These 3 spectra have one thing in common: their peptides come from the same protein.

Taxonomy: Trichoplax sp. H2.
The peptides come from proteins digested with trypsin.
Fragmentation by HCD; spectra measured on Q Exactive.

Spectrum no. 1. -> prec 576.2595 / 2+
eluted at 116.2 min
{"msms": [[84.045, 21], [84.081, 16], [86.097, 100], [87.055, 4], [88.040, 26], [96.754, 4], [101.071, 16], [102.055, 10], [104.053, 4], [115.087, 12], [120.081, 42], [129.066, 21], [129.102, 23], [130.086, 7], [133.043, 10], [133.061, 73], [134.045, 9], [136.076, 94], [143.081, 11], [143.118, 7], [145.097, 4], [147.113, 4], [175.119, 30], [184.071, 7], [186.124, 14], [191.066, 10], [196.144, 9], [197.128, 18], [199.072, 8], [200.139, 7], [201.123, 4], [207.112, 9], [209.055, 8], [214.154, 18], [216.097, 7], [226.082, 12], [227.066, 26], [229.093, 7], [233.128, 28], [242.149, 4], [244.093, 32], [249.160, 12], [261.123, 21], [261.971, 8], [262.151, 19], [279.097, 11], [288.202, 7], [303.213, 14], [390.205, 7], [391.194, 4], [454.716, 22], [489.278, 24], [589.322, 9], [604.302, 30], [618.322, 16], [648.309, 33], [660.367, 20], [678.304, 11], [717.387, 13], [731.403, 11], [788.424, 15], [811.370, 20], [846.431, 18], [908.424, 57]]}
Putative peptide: DQPYAWESR (confidence 0.99)
Peaks accounted for: imm. E-H2O at 84.045, a1+ at 88.040, imm. Q at 101.071, imm. E at 102.055, imm. Y at 136.076, y1+ at 175.119, a2+ at 216.097, b2-H2O+ at 226.082, b2-NH3+ at 227.066, b2+ at 244.093, y2+ at 262.151, y3+ at 391.194, y7++ at 454.716, y5+ at 648.309, y6+ at 811.370, y7+ at 908.424
Probably co-isolated: AAYDIEVNTR (2+, m/z 576.29): b2+ at 143.081, y4+ at 489.278, y5+ at 618.322, y6+ at 731.403, y7+ at 846.431

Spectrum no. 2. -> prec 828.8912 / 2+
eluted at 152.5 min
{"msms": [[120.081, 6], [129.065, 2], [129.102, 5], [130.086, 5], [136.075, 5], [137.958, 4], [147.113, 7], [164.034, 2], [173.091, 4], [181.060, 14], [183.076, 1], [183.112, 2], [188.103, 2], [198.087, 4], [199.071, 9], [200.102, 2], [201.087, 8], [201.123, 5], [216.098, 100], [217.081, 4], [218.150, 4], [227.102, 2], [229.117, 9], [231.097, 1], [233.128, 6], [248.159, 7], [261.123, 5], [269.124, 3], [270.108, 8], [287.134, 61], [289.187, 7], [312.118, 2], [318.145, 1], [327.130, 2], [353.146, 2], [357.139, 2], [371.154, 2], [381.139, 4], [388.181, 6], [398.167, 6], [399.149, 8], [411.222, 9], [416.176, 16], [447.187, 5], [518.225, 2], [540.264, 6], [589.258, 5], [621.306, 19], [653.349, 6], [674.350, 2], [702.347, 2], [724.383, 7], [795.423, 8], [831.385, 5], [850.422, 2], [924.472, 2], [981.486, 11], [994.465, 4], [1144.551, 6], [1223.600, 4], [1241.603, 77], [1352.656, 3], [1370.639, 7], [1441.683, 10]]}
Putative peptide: SQAEPYGEAALEYTK (confidence 0.99)
Peaks accounted for: y1-H2O+ at 129.102, y1-NH3+ at 130.086, imm. Y at 136.075, y1+ at 147.113, internal AE-CO at 173.091, internal AE-H2O at 183.076, a2+ at 188.103, b2-H2O+ at 198.087, b2-NH3+ at 199.071, internal QA at 200.102, internal AE at 201.087, b2+ at 216.098, internal EP at 227.102, internal PY-CO at 233.128, y2+ at 248.159, internal PY at 261.123, b3-H2O+ at 269.124, b3-NH3+ at 270.108, b3+ at 287.134, internal PYG at 318.145, a4+ at 388.181, b4-H2O+ at 398.167, b4-NH3+ at 399.149, y3+ at 411.222, b4+ at 416.176, internal EPYG at 447.187, internal PYGEA at 518.225, y4+ at 540.264, internal PYGEAA at 589.258, y11++ at 621.306, y5+ at 653.349, y6+ at 724.383, y7+ at 795.423, y8+ at 924.472, y9+ at 981.486, y10+ at 1144.551, y11-H2O+ at 1223.600, y11+ at 1241.603, y12+ at 1370.639, y13+ at 1441.683

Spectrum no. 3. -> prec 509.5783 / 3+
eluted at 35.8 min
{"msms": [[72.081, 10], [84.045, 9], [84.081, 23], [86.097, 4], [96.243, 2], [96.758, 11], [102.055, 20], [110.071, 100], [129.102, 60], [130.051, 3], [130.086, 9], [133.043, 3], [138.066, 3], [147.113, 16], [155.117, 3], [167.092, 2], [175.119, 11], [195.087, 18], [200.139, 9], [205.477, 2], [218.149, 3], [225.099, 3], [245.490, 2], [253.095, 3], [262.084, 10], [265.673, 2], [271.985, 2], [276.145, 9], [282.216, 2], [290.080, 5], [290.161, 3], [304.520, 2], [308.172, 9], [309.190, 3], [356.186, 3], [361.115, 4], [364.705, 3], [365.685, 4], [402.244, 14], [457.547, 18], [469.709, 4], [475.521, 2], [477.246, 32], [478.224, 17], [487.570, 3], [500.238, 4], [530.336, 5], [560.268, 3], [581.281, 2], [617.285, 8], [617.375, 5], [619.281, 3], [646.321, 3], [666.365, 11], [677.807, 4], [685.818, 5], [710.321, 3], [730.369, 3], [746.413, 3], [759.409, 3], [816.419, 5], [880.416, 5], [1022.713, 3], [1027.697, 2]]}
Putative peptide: GVHNDEEESKNIR (confidence 0.99)
Peaks accounted for: imm. V at 72.081, imm. E-H2O at 84.045, imm. K-NH3 at 84.081, imm. L/I at 86.097, imm. E at 102.055, imm. H at 110.071, a2+ at 129.102, y1+ at 175.119, y4++ at 265.673, b3-H2O+ at 276.145, y5++ at 309.190, y6-H2O++ at 364.705, y3+ at 402.244, y11+++ at 457.547, y4+ at 530.336, y9++ at 560.268, y10++ at 617.285, y5+ at 617.375, y11++ at 685.818, y6+ at 746.413

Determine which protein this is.
Staphylococcal nuclease domain-containing protein 1 (TRIADDRAFT_49990, B3RRQ5, Trichoplax adhaerens).

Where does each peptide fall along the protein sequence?
DQPYAWESR (60-68), GVHNDEEESKNIR (144-156), SQAEPYGEAALEYTK (459-473).

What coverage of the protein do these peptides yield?
Of the 793 residues in the protein, the peptides cover 37, or 5%.